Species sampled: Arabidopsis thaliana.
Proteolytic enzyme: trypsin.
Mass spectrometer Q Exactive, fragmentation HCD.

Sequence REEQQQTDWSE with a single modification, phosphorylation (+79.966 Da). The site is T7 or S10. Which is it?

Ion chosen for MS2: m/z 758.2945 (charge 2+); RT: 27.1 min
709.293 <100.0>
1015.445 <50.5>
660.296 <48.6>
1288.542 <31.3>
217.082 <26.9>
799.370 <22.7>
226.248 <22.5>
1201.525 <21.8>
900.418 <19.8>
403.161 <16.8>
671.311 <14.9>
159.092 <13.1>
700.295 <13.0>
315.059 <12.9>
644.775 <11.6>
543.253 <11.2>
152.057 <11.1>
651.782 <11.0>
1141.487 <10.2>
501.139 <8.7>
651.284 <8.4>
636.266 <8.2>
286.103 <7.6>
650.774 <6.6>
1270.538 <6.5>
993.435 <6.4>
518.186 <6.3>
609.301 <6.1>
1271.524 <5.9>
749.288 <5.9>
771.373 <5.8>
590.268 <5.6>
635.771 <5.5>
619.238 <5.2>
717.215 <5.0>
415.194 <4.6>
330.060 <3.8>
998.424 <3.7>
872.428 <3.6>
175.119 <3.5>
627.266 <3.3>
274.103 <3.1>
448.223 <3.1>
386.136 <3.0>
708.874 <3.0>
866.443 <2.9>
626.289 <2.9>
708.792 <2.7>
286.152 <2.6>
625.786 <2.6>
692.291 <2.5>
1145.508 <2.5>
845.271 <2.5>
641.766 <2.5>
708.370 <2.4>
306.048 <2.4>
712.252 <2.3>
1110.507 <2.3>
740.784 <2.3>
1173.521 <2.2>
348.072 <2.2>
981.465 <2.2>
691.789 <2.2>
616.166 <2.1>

Agreement with b7 at 900.418, b8 at 1015.445 and b9 at 1201.525 is found for S10 but not for T7. It sits on S10: REEQQQTDWS(ph)E.

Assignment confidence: 0.99
Fragment matches:
ion	m/z
y2 +S(ph)E	315.059
y3 +W	501.139
y4 +D	616.166
y5 +T	717.215
y6 +Q	845.271
b2 +RE	286.152
b3 +E	415.194
b4 +Q	543.253
b5 +Q	671.311
b6 +Q	799.370
b7 +T	900.418
b8 +D	1015.445
b9 +W	1201.525
y2-H3PO4	217.082
y3-H3PO4	403.161
y4-H3PO4	518.186
y5-H3PO4	619.238
b8-NH3	998.424
b10-H3PO4	1270.538
b10-H3PO4 2+	635.771
a6	771.373
a7	872.428
prec-H2O 2+	749.288
immonium W	159.092